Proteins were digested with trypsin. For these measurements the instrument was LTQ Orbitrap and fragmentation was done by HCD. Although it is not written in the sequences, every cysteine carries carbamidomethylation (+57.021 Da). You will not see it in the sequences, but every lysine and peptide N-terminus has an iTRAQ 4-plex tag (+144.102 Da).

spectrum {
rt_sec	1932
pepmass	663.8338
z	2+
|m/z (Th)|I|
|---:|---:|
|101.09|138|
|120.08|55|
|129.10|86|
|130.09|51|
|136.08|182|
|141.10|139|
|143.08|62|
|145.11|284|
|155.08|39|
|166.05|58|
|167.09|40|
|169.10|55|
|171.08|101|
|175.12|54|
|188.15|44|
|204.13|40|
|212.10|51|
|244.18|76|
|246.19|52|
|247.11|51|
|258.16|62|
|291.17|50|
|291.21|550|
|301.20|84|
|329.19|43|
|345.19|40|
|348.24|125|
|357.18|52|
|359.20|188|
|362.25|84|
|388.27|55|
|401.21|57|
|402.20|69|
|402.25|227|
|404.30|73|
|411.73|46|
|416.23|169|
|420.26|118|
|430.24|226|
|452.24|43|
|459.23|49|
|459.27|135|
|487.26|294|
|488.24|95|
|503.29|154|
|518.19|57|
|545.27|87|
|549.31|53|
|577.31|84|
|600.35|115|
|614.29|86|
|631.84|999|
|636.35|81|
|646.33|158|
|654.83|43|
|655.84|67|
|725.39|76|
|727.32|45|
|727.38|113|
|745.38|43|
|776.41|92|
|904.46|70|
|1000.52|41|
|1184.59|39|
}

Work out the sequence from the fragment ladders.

Precursor at m/z 663.8338 and 2+, hence neutral mass 1325.653 Da.

y-ion series, C-terminus onward, starting at 19.018 (water plus a proton):
y1 291.21: +272.19 = K(+144.10)
y2 420.26: +129.05 = E
y4 727.32: +307.06 = a gap (could be C(+57.02) + M(+15.99), in either order)
From the last y ion to the whole peptide (MH+): 599.34 = a stretch that the mass alone does not identify

b ladder from the N-terminus, baseline proton = 1.007:
b1 244.18: +243.17 = V with the terminal +144.10
b2 359.20: +115.02 = D
b3 416.23: +57.03 = G
b4 487.26: +71.03 = A
b5 600.35: +113.09 = L/I

Partial sequence: VDGAL<gap 307.06>EK. Read L as L or I.

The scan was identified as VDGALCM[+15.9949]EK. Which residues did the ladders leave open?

Gap 307.06 -> C[+57.0215]M[+15.9949] (307.066)
Peptide mass: 1325.656 Da (calculated).

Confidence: 99%
Peak identities:
631.84 p-CH4SO²⁺
291.21 y1
487.26 b4
145.11 intact tag
402.25 y2-H2O
359.20 b2
416.23 b3
503.29 y3-CH4SO
459.27 a4
420.26 y2
600.35 b5
776.41 y5-CH4SO
244.18 b1
904.46 y7-CH4SO
357.18 internal-DGAL
727.32 y4
654.83 p-H2O²⁺